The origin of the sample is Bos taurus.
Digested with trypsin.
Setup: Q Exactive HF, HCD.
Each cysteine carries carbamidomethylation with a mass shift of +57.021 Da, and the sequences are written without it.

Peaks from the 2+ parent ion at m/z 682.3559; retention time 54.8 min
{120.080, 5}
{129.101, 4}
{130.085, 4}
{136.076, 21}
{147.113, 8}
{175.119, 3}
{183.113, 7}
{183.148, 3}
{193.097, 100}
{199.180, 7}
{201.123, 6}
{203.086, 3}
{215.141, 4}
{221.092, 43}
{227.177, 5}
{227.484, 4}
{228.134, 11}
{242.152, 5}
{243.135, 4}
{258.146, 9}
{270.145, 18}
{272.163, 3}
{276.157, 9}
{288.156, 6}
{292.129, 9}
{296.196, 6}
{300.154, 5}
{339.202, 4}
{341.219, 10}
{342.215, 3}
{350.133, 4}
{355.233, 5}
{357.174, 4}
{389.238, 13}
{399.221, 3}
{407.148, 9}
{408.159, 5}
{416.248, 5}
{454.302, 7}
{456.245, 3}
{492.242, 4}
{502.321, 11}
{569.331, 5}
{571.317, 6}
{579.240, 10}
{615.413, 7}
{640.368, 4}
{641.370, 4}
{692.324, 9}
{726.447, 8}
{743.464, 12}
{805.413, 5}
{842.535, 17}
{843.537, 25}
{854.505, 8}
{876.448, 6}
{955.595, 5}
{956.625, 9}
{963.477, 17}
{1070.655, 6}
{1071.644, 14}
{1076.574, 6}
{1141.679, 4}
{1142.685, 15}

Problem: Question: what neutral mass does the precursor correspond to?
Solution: It comes to 1362.697 Da, via (m/z − 1.00728) × 2.

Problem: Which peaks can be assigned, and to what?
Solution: [(147.113, "y1"), (276.157, "y2"), (579.240, "y5"), (692.324, "y6"), (805.413, "y7"), (876.448, "y8"), (963.477, "y9"), (1076.574, "y10"), (288.156, "b3"), (129.101, "y1-H2O"), (130.085, "y1-NH3"), (258.146, "y2-H2O"), (270.145, "b3-H2O")]

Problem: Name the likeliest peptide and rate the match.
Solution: SSLLSALLGDMEK [98%]
Likely interfering peptide: GYADIVQLLLEK [z=2] - b2 221.092, b3 292.129, y3 389.238, y4 502.321, y6 743.464, y7 842.535, y10 1141.679